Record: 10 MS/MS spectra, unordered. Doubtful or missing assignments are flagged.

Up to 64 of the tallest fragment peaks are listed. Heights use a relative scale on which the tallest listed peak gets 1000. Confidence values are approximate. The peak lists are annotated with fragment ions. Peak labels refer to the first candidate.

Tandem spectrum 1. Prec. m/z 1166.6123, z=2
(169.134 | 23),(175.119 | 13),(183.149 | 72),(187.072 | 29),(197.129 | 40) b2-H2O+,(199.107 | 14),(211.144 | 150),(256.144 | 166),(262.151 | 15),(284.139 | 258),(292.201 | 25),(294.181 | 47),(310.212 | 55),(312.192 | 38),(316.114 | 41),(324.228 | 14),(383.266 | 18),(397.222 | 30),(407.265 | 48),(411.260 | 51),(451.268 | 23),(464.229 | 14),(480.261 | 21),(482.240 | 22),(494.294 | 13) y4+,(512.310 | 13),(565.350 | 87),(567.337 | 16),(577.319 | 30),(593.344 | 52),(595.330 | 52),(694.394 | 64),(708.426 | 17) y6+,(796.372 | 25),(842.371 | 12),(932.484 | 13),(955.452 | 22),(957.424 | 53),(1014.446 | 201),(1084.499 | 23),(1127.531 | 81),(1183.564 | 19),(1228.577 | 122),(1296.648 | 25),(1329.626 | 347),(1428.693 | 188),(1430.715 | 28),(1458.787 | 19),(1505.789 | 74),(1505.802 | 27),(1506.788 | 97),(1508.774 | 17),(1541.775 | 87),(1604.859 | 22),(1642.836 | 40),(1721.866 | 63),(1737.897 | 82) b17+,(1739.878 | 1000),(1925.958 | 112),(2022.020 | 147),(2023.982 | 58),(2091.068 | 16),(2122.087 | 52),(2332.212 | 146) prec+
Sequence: TLNM[+15.9949]N[+0.9840]GTTKVPQAPGPLTFISK - toss-up; alternatively KEIKTDSFSM[+15.9949]SIGEIINLYK - long shot; alternatively TLN[+0.9840]M[+15.9949]NGTTKVPQAPGPLTFISK - long shot

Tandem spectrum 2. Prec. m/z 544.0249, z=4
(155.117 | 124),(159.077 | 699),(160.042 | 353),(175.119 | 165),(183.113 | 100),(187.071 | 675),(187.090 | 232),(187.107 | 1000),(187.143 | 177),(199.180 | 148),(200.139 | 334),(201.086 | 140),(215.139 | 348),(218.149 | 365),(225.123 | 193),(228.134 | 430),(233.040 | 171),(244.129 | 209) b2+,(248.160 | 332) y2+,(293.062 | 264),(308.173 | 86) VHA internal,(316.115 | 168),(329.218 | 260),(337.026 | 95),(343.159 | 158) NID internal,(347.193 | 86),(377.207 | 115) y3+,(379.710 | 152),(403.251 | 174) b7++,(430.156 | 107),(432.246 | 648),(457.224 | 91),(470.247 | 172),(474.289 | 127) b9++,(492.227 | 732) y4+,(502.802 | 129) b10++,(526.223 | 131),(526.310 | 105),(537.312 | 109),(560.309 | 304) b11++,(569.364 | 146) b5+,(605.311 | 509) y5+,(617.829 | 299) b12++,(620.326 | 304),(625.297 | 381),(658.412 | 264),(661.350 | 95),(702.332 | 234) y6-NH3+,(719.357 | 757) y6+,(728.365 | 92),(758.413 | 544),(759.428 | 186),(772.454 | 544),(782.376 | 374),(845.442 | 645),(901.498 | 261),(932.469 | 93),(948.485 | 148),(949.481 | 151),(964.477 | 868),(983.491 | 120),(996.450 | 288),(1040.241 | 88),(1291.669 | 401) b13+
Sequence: KDVLIVHAAGN[+0.9840]DGYNIDETK - near certain

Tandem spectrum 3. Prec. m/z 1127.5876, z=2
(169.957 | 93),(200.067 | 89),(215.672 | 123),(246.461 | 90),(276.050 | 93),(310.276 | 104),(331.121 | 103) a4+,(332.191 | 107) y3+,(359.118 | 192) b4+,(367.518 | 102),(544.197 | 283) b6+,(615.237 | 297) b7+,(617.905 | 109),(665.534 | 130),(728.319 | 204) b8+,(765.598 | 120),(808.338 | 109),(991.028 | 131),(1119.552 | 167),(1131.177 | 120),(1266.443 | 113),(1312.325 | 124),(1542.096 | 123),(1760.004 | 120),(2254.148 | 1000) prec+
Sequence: [+27.9949]-SGDAQGALAQLKDAENLIVNAK - long shot

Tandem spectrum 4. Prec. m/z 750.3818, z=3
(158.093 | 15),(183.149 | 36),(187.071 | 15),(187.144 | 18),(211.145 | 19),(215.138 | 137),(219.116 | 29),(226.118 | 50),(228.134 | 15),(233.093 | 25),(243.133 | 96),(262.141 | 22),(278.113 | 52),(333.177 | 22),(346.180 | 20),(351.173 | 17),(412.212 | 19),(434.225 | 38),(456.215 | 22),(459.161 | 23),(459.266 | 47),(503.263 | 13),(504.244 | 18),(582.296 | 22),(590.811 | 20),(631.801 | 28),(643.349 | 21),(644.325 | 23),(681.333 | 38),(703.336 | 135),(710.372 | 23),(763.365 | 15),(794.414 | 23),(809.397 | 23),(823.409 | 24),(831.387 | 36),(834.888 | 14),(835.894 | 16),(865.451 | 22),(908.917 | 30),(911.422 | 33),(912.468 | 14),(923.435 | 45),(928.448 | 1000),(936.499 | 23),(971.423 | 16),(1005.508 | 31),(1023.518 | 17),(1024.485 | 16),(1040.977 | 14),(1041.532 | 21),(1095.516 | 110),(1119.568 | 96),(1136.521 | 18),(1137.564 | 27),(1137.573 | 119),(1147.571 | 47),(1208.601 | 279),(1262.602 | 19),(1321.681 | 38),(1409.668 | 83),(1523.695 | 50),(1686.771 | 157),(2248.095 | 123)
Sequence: unidentified

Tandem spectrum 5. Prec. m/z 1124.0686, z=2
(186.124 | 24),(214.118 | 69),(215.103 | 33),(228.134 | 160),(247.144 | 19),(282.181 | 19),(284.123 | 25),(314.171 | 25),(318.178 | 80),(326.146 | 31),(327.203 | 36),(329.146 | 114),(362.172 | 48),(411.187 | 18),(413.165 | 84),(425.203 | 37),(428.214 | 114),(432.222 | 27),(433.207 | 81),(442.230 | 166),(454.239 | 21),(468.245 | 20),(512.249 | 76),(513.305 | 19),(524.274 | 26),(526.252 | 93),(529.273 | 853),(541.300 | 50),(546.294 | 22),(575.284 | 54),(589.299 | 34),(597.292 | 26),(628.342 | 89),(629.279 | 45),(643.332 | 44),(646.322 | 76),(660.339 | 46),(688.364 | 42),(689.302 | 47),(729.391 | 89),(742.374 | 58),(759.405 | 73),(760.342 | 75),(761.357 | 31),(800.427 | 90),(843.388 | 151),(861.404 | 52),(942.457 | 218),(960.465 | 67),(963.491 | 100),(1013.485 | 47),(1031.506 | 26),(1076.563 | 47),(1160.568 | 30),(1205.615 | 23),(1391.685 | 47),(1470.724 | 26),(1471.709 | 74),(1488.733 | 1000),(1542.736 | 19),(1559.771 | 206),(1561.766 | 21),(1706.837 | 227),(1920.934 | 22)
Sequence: no confident match

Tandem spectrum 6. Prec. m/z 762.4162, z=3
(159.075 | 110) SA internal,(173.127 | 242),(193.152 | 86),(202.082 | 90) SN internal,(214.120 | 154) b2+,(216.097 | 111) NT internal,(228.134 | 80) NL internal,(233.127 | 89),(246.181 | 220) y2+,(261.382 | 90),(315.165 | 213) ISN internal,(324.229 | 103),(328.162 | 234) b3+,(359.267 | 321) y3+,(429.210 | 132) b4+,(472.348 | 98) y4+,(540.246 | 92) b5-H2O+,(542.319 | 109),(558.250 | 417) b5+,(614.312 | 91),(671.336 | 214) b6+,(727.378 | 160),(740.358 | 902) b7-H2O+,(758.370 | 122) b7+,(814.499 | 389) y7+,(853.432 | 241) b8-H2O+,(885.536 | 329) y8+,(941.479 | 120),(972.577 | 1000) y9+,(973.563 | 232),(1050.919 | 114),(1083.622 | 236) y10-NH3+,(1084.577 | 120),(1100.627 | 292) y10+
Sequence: [+57.0215]-VGNTELSISNLQSADQVLLVK - likely

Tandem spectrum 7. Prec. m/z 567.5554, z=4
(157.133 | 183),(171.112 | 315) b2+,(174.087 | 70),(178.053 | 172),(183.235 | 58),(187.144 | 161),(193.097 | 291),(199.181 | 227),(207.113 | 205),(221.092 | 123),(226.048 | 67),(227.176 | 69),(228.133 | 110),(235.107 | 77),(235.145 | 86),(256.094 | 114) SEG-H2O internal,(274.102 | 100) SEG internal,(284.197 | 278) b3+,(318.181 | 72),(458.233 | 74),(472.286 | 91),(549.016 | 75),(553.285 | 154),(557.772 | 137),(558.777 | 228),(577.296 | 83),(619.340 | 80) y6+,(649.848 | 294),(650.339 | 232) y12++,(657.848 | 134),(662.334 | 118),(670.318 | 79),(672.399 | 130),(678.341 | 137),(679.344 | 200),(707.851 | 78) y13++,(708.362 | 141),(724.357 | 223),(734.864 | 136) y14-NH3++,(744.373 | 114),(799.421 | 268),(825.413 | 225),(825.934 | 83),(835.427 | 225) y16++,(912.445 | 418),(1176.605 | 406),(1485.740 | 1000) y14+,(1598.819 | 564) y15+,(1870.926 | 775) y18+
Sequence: GLLINSAIADTQAN[+0.9840]KHSEGAKK - toss-up; alternatively GLLINSAIADTQ[+0.9840]ANKHSEGAKK - long shot
Positional isomers that this scan does not fully resolve.

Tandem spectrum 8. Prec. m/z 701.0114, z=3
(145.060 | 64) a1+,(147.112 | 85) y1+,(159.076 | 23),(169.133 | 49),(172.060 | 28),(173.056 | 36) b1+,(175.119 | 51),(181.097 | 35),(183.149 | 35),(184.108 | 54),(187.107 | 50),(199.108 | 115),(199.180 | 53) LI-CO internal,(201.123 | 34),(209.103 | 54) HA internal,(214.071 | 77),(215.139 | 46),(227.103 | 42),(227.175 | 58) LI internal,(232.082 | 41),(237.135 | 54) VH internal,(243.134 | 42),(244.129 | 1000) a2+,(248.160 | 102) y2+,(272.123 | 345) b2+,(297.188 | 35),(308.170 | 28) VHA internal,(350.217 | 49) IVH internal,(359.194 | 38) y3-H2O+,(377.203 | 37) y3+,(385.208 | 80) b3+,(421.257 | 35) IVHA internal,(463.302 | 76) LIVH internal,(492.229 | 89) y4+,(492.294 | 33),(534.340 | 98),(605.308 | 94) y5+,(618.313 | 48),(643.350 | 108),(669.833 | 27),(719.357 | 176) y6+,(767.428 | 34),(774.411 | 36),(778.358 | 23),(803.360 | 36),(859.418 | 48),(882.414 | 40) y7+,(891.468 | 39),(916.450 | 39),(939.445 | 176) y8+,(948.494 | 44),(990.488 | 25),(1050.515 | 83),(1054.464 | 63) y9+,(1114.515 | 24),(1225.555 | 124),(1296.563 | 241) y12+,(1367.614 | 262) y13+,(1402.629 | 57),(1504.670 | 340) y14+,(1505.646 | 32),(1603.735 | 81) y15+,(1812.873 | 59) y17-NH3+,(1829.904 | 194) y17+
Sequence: [+57.0215]-DVLIVHAAGNDGYNIDETK - toss-up; alternatively D[+57.0215]VLIVHAAGNDGYNIDETK - long shot
Positional isomers that this scan does not fully resolve.

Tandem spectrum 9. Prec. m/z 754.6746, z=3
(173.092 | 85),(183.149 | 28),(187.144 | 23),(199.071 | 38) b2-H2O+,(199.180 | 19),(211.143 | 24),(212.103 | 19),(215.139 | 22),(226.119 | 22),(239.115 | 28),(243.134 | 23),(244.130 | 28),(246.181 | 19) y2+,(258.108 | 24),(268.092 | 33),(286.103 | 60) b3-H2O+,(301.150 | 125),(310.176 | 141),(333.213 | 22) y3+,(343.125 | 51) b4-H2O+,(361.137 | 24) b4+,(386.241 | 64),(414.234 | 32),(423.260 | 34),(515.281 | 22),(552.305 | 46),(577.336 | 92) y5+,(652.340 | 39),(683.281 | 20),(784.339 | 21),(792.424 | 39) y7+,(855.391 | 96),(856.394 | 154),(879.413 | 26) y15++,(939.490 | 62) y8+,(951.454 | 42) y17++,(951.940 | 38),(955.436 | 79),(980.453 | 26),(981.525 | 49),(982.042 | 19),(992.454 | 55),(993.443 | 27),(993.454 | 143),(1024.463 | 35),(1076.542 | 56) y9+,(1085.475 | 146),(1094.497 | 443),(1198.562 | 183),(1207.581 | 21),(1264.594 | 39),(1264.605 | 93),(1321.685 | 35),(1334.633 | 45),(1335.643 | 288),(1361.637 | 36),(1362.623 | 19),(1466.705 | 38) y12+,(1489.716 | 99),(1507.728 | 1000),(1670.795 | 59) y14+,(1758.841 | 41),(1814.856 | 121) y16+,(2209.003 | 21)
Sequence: [+27.9949]-TSSGSGSGFFDQHFSQPFSVK - likely; alternatively TS[+27.9949]SGSGSGFFDQHFSQPFSVK - long shot; alternatively T[+27.9949]SSGSGSGFFDQHFSQPFSVK - long shot
Positional isomers that this scan does not fully resolve.

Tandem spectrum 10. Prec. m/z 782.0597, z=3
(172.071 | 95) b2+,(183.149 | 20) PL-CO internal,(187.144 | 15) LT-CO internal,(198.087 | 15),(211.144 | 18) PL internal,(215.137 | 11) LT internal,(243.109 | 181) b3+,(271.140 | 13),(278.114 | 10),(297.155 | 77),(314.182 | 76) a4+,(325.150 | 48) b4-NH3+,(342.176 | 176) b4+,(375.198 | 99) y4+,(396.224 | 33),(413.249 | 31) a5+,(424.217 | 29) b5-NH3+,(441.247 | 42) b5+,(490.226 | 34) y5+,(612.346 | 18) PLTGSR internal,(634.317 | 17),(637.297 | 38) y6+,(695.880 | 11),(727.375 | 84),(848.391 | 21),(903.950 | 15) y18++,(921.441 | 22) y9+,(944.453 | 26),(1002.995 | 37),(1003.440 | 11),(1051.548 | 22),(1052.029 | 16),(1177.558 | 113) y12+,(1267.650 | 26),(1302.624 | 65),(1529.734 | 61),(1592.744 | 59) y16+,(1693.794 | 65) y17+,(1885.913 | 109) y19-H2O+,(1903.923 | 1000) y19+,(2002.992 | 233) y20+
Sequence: GNAVVPLTGSRN[+0.9840]GAQGQVFDGGNK - very likely

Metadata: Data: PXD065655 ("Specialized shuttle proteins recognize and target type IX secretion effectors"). Taxonomy: Flavobacterium johnsoniae. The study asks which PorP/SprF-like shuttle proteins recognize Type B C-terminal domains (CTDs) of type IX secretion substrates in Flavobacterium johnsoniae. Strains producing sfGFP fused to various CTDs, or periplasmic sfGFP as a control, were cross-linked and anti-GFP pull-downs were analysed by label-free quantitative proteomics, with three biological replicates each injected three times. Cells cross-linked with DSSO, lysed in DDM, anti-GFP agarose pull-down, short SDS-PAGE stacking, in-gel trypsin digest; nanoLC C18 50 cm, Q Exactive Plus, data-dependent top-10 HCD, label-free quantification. For digestion, trypsin was used. The peptides were measured on Q Exactive Plus. Peaks come from MaxQuant's processed lists, in which most multiply charged fragments are given as 1+.